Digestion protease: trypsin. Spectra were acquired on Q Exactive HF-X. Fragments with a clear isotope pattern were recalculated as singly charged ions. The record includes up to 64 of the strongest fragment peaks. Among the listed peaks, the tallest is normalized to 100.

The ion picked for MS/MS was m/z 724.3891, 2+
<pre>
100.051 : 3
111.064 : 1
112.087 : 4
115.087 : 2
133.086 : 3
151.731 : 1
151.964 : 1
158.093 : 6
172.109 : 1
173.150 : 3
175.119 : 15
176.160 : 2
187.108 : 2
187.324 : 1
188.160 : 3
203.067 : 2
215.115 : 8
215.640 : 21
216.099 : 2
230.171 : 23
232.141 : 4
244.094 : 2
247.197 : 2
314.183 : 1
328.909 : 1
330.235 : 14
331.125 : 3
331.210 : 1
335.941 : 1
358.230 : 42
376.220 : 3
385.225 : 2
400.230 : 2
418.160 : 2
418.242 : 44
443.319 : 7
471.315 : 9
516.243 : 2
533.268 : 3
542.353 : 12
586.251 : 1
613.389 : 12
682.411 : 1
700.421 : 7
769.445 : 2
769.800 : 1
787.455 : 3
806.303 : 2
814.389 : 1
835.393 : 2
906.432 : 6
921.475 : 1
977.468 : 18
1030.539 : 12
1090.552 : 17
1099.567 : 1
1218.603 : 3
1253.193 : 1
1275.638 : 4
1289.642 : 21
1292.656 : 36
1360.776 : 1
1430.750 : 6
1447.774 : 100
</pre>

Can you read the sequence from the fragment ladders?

The precursor ion (m/z 724.3891, charge 2+) has a neutral mass of 1446.764 Da.

y series read C-terminus first; origin at water plus a proton (19.018):
y1 175.119: +156.101 = R
y2 232.141: +57.022 = G
y3 331.210: +99.069 = V
y4 418.242: +87.032 = S
y5 533.268: +115.026 = D
y(n) 835.393: +302.125 = a gap (residues unknown)
y(n) 906.432: +71.039 = A
y(n) 977.468: +71.036 = A
y(n) 1090.552: +113.084 = L/I
End of the y ladder to MH+: 357.22 = Q with the terminal +229.16

The b-ion series, read from the N-terminus, with a start of 1.007 (one proton):
b1 358.230: +357.223 = Q with the terminal +229.16
b2 471.315: +113.085 = L/I
b3 542.353: +71.038 = A
b4 613.389: +71.036 = A
b5 700.421: +87.032 = S
b6 787.455: +87.034 = S
b8 1030.539: +243.084 = a gap that may be D + Q, or E + N, or G + W (this step gives no order)

The complement of y 533.268 lies 128.06 from b 787.455: Q

The peptide [TMT6plex]-QIAASSQDSVGR is the match, with a theoretical mass of 1446.763 Da. The masses do not tell L from I, so that choice is not read from the ladders.

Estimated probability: 99%
Marked peaks: 112.087 is imm R-NH3, 158.093 is y1-NH3+, 175.119 is y1+, 187.108 is int. SV, 203.067 is int. DS, 215.115 is y2-NH3+, 216.099 is int. SQ, 230.171 is tag ion, 232.141 is y2+, 244.094 is int. QD, 314.183 is y3-NH3+, 330.235 is a1+, 331.125 is int. SQD, 331.210 is y3+, 358.230 is b1+, 400.230 is y4-H2O+, 418.160 is int. SSQD, 418.242 is y4+, 443.319 is a2+, 471.315 is b2+, 516.243 is y5-NH3+, 533.268 is y5+, 542.353 is b3+, 613.389 is b4+, 682.411 is b5-H2O+, 700.421 is b5+, 769.445 is b6-H2O+, 787.455 is b6+, 835.393 is y8+, 906.432 is y9+, 977.468 is y10+, 1030.539 is b8+, 1090.552 is y11+, 1099.567 is b9-H2O+, 1447.774 is prec+